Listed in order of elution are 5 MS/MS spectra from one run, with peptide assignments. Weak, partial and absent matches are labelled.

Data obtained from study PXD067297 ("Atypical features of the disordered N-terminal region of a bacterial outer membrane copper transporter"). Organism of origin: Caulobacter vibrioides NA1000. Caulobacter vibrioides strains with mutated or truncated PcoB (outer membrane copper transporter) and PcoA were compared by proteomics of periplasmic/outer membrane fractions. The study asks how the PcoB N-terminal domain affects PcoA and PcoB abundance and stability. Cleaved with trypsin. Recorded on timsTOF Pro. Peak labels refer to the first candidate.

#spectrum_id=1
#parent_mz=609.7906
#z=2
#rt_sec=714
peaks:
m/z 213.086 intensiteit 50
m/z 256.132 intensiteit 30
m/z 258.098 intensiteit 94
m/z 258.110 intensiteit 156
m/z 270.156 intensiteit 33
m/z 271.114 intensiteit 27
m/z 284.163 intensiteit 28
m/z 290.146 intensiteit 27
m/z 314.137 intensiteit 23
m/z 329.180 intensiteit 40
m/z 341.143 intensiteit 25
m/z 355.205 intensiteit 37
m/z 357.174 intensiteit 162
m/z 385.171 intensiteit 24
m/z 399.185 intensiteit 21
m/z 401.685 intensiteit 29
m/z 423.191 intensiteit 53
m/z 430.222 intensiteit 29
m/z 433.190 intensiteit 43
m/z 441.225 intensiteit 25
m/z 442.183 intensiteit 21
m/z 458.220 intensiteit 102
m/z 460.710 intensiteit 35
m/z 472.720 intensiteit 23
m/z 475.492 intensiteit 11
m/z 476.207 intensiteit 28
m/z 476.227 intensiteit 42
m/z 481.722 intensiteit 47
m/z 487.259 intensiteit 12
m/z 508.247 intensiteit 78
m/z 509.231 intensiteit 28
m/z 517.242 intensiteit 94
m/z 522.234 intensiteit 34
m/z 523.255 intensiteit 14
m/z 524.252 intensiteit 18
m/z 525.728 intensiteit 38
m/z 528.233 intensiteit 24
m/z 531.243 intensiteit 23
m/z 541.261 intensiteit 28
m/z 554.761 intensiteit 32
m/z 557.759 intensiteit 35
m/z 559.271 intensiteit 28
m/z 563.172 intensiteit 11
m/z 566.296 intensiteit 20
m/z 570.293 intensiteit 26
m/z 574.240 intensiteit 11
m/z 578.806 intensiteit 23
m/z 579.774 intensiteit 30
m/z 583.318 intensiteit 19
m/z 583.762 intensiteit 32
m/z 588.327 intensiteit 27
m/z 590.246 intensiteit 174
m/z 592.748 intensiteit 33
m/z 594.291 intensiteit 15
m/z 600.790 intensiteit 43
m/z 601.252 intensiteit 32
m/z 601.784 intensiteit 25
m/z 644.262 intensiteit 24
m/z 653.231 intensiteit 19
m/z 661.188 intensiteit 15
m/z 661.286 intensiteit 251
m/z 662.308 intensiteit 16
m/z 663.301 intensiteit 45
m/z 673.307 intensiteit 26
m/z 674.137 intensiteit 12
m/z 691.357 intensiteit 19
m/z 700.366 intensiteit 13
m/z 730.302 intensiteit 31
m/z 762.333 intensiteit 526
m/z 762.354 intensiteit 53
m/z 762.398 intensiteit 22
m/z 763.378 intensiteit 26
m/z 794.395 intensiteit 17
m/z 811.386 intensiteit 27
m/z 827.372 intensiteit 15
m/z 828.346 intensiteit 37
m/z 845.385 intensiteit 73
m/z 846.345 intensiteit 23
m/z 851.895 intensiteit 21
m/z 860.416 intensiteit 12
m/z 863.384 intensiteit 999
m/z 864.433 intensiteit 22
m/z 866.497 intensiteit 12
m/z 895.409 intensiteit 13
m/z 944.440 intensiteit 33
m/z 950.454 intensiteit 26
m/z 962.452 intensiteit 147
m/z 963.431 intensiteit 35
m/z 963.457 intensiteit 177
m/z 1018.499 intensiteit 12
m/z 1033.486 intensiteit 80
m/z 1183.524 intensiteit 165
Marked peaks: none
First choice: no peptide assigned

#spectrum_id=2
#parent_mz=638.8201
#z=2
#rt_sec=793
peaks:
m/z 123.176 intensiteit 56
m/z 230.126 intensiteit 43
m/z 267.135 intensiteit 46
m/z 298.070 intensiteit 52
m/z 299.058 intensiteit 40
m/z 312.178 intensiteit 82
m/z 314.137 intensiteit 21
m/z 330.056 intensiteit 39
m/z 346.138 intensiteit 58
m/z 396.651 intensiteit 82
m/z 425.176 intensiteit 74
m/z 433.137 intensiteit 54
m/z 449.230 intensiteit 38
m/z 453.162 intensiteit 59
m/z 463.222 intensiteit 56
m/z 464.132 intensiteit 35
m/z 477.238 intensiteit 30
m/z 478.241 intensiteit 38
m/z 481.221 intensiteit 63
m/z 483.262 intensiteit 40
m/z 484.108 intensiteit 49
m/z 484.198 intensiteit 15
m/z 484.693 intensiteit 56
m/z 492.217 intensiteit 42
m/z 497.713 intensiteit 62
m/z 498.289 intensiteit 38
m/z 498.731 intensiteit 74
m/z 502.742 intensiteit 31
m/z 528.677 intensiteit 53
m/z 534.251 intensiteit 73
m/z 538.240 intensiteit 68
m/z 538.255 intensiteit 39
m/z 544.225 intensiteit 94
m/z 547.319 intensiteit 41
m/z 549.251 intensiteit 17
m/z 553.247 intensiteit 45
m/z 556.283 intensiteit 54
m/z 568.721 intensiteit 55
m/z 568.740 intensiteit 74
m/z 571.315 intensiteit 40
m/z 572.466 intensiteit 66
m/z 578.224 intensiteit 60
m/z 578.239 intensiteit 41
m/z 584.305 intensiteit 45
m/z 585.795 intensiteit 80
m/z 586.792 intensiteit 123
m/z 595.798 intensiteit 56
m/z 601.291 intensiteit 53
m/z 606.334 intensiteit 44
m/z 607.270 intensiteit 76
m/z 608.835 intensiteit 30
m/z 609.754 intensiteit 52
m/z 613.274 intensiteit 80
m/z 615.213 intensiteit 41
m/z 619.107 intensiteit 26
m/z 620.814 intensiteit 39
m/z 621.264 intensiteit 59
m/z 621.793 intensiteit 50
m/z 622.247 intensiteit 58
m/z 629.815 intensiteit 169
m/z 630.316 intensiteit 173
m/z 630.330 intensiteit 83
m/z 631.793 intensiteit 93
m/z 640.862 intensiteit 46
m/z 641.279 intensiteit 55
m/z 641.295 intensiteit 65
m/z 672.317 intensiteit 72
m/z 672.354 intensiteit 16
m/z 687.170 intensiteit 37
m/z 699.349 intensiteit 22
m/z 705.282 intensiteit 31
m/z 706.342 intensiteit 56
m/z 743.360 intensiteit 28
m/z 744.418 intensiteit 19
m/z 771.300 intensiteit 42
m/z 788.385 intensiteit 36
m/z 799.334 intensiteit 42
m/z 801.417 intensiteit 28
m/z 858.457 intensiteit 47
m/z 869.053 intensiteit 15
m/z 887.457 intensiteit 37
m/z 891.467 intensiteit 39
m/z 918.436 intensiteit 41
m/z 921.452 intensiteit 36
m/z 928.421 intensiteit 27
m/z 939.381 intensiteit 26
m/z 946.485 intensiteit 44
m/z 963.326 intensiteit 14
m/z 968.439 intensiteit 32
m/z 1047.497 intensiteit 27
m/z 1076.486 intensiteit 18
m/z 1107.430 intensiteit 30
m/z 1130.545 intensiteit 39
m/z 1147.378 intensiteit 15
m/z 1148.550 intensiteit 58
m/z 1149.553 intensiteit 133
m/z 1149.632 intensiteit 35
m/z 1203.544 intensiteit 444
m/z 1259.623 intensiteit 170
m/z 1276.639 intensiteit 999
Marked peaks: none
First choice: unassigned

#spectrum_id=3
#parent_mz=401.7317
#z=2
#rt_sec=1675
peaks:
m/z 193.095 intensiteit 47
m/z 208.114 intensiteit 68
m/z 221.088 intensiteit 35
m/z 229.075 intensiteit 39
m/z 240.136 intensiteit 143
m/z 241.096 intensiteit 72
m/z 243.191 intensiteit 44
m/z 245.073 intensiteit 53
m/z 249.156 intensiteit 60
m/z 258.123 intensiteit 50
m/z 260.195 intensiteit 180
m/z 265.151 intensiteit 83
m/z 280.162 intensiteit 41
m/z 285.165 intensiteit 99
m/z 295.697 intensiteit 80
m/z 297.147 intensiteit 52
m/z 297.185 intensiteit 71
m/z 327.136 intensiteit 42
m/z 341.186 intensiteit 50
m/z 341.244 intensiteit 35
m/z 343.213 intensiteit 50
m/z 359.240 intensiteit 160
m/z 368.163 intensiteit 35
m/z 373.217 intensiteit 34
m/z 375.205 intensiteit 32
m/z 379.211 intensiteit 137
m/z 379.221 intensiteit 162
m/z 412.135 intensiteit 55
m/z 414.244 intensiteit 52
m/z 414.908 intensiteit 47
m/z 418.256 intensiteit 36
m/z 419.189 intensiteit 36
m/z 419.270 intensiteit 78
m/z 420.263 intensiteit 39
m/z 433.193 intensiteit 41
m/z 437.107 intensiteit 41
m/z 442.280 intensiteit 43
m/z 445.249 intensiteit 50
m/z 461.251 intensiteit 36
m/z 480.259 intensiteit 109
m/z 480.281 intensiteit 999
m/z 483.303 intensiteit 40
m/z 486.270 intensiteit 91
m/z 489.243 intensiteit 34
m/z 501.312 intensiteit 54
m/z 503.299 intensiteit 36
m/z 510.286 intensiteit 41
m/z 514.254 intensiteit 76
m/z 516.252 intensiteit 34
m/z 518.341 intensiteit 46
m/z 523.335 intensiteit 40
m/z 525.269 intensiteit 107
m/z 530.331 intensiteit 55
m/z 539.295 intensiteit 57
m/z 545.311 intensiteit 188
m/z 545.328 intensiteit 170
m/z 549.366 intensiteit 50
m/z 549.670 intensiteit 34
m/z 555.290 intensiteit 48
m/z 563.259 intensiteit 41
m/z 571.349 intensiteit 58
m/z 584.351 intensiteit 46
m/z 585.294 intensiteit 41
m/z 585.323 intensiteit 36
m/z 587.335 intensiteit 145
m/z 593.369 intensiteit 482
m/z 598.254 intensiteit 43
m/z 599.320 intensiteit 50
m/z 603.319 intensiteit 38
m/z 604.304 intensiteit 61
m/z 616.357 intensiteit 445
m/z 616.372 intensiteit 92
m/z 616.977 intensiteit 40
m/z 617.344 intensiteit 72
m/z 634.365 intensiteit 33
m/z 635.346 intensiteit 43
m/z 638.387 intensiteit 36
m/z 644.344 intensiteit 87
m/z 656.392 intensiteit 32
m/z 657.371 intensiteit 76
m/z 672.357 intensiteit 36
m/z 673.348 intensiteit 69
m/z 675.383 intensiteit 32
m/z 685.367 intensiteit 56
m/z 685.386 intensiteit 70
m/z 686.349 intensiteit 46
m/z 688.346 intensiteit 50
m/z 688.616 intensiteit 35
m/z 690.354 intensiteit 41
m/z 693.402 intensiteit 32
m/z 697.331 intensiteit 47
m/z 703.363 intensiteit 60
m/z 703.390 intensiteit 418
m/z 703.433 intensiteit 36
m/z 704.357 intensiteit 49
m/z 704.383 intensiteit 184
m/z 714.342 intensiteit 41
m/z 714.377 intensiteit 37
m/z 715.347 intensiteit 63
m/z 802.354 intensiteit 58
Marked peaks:
| m/z | ion |
|---|---|
| 359.240 | y_3 |
| 545.311 | y_4 |
| 616.357 | y_5 |
| 703.390 | y_6 |
| 599.320 | y_5-NH3 |
| 685.386 | y_6-H2O |
| 686.349 | y_6-NH3 |
| 240.136 | b_3-H2O |
First choice: VSAWAIR
Estimated confidence: 70%
Could also be: none

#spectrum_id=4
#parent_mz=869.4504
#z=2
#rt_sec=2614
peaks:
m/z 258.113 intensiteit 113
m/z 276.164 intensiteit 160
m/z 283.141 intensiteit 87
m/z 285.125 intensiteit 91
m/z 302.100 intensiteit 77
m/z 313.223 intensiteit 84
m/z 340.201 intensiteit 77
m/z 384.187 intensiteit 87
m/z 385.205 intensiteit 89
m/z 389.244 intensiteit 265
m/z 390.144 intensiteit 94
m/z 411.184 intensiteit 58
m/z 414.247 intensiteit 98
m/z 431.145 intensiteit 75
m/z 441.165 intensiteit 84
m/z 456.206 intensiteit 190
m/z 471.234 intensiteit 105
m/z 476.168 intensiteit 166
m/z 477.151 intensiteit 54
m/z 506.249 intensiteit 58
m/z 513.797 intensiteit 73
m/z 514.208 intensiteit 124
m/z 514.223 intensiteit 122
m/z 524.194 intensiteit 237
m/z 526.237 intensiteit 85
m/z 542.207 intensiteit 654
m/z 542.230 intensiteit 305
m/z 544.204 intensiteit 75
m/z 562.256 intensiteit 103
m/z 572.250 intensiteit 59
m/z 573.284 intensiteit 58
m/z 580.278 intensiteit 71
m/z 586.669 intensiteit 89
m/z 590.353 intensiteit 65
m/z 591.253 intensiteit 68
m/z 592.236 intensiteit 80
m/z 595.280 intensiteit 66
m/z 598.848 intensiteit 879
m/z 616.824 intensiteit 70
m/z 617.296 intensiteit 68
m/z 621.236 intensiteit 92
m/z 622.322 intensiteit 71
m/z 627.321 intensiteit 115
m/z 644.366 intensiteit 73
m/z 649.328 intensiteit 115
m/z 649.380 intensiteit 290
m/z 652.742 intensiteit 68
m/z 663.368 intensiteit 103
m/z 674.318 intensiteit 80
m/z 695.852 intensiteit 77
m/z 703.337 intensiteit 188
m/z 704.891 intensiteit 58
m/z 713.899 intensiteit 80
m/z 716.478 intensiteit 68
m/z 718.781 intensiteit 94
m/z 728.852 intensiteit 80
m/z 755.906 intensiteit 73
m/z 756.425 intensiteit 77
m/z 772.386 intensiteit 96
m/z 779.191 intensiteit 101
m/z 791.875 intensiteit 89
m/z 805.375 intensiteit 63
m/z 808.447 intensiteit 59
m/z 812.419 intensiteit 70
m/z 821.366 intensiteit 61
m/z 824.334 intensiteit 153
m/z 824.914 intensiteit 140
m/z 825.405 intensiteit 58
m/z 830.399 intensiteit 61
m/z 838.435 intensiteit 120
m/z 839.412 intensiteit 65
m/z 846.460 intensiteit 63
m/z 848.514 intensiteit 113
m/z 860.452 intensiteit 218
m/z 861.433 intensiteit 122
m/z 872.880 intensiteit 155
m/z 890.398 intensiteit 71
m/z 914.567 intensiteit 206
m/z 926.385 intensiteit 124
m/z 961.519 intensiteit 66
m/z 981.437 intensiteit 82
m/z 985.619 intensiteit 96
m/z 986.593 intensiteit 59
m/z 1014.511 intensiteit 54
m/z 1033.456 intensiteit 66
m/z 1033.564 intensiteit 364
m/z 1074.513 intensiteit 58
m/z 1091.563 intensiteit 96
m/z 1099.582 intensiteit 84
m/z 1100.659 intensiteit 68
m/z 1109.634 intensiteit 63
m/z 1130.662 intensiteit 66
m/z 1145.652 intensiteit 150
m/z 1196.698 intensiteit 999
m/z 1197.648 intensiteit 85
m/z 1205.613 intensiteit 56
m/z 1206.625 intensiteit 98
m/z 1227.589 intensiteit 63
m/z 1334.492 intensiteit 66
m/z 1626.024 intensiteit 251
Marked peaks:
| m/z | ion |
|---|---|
| 276.164 | y_2 |
| 389.244 | y_3 |
| 716.478 | y_6 |
| 914.567 | y_8 |
| 985.619 | y_9 |
| 1196.698 | y_12 |
| 598.848 | y_12(2+) |
| 649.380 | y_13(2+) |
| 713.899 | y_14(2+) |
| 441.165 | b_4 |
| 542.207 | b_5 |
| 824.334 | b_9 |
| 704.891 | y_14-H2O(2+) |
| 524.194 | b_5-H2O |
| 860.452 | parent-H2O(2+) |
| 283.141 | internal-PGGA |
| 384.187 | internal-PGGAT |
First choice: (-17.03)-QEAETPGGATPTLILTR
Estimated confidence: 99%
Could also be: none
Precursor mass error: -4.7 ppm

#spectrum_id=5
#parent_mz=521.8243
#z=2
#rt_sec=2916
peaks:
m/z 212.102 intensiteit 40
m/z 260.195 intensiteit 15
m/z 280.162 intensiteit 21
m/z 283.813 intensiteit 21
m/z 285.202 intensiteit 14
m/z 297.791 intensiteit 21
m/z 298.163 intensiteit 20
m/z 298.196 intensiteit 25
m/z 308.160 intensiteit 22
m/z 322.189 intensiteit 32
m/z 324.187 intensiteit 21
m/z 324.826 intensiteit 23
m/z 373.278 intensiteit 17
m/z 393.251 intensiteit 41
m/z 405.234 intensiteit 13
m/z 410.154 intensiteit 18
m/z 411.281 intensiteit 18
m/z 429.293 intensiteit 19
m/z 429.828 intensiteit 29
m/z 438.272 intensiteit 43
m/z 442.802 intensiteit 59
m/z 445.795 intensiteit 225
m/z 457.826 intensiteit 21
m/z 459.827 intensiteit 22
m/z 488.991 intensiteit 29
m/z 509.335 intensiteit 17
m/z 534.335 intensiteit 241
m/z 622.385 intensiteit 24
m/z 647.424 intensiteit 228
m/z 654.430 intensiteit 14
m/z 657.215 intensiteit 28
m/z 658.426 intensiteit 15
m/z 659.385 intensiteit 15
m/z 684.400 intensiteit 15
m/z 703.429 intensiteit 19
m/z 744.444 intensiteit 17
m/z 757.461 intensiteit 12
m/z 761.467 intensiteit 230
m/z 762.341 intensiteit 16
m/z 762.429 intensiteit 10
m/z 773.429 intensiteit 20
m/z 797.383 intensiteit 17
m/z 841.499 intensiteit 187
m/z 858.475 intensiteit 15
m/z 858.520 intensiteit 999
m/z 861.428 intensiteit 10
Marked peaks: none
First choice: no confident match